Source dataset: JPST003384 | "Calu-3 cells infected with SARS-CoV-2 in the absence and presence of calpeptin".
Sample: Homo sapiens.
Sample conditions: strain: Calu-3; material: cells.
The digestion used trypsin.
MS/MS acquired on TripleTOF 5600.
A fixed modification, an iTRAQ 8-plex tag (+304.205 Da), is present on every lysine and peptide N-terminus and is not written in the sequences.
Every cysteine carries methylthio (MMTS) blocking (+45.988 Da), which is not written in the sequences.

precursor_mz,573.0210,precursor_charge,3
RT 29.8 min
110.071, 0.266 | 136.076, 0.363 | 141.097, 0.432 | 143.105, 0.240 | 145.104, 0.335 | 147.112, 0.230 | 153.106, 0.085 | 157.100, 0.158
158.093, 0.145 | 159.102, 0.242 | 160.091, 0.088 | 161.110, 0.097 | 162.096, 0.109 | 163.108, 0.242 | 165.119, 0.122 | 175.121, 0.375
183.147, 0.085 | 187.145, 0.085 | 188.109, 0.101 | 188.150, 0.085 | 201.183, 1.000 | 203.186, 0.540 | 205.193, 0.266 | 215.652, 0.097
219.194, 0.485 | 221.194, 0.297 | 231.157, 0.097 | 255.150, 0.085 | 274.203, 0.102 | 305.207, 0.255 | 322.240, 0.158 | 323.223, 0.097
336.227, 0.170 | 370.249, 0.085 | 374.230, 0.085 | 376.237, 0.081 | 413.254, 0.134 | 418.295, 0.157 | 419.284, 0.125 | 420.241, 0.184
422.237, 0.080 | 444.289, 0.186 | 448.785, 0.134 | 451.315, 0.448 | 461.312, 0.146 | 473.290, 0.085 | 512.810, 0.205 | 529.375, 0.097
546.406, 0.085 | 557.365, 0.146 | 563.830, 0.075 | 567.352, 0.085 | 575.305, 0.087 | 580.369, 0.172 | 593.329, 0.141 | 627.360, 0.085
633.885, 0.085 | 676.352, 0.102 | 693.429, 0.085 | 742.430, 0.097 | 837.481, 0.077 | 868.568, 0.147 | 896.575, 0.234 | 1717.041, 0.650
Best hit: RLPPQQIEK - 0.99
Modified residues: only the fixed ones | Molecular formula: C63[13C]14H133N21[15N]2O20 | Mass error: -5.6 ppm | Share of listed intensity explained: 24% | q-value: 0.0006 | Protein match: F-actin-capping protein subunit beta (CAPZB, P47756) | Residues: 15-23 | Protein's organism: Homo sapiens | Precursor neutral mass: 1716.041 Da | Stretches of unproven order: L2-P3, P4-Q5
Fragment matches: y1 +K 451.315; y2 +E 580.369; b1 +R 461.312; b1²⁺ 231.157; b3²⁺ +LP 336.227; b5 +PQ 896.575; b5²⁺ 448.785; b6²⁺ +Q 512.810; b8²⁺ +IE 633.885; y7-NH3²⁺ 563.830; b2-NH3 557.365; b4-NH3²⁺ 376.237; a2 546.406; a5 868.568; prec-NH3³⁺ 567.352; prec 1717.041